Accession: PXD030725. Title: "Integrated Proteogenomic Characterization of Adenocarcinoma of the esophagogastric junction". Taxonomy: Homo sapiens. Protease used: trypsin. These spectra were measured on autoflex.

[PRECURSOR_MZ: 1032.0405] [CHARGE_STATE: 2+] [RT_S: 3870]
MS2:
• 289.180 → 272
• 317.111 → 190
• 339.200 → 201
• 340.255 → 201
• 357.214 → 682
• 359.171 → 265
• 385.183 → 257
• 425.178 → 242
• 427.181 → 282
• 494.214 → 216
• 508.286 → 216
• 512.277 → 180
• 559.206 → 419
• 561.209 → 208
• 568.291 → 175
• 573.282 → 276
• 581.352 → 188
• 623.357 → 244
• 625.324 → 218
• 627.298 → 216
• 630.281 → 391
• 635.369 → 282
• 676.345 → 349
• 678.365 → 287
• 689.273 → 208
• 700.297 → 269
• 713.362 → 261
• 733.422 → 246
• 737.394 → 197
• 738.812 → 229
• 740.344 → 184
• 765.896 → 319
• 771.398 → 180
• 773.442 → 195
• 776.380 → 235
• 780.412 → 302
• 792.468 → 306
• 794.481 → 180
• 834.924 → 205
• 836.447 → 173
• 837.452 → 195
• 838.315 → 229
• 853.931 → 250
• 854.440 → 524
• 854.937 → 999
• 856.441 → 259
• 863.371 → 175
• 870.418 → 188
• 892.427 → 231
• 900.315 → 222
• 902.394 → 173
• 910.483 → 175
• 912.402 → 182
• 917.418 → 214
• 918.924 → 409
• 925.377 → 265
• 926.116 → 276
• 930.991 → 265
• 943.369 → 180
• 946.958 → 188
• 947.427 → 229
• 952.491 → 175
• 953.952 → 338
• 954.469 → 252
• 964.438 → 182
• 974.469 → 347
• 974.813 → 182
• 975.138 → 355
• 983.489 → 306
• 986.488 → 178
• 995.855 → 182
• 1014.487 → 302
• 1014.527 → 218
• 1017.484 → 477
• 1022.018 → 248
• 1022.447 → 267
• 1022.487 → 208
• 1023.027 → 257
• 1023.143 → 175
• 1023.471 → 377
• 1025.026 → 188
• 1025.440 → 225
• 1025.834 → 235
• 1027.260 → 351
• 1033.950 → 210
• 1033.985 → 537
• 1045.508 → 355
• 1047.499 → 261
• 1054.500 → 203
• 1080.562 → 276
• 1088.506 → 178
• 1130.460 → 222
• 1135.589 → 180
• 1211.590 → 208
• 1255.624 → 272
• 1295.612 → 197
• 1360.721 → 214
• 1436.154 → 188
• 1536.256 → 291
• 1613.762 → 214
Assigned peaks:
- y6, 733.42
- y15^2, 853.93
- y16^2 +I, 910.48
- b3 +DKI, 357.21
- b9, 983.49
- b10 +P, 1080.56
- b3-H2O, 339.20
- b13-H2O^2, 713.36
- precursor-H2O^2, 1023.03
Proposed sequence: DKIPEEALSPSYLTVC[Carbamidomethyl]LK (prob. 90%)
PTMs: carbamidomethylation on C16
Calculated mass: 2062.0656 Da
Matched intensity: 10%
Cleavages seen: 5 of 17
Protein match: E3 ubiquitin-protein ligase RNF213 (RNF213, Q63HN8)
Protein positions: 833-850
Organism: Homo sapiens
Measured neutral mass: 2062.066 Da